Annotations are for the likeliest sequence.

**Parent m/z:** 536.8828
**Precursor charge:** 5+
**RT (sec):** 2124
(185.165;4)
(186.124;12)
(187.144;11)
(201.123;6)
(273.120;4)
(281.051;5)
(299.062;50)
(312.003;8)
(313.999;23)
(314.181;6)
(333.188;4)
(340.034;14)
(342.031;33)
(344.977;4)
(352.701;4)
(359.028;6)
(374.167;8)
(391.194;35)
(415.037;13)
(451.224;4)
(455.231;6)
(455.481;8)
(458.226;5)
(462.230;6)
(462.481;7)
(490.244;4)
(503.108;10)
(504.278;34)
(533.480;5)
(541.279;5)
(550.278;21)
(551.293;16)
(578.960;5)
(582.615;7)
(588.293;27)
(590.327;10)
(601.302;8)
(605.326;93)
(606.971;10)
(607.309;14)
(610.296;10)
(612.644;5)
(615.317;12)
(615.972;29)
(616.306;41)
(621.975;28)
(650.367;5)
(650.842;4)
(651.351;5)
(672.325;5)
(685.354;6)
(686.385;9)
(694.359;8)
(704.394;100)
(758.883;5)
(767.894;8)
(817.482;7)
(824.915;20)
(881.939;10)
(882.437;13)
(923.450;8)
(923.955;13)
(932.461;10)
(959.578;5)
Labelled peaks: {"391.194": "y3 +TDR", "504.278": "y4 +I", "605.326": "y5 +T", "704.394": "y6 +V", "352.701": "y6++", "817.482": "y7 +I", "314.181": "b2 +K[+57.0215]Q", "615.317": "b5 +VSD", "650.842": "b12++", "694.359": "b13++ +S", "767.894": "b14++ +F", "824.915": "b15++ +N", "550.278": "b15+++", "881.939": "b16++ +N", "588.293": "b16+++", "932.461": "b17++ +T", "621.975": "b17+++", "273.120": "y2-NH3", "374.167": "y3-NH3", "686.385": "y6-H2O", "685.354": "b13-H2O++", "758.883": "b14-H2O++", "923.450": "b17-H2O++", "923.955": "b17-NH3++", "533.480": "prec-NH3^5", "201.123": "internal-VT", "882.437": "b16++ isotope"}
Best hit: K[+57.0215]QVSDGVAHIHASFNNTIVTITDR, about even, 60% / [+57.0215]-KQVSDGVAHIHASFNNTIVTITDR, less likely, 25% / none of these, less likely, 15%
The fragments leave the site open.
Measured neutral mass: 2679.378 Da

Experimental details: Sample details: method: data-dependent acquisition. The protease here was trypsin. Fragmentation mode: HCD.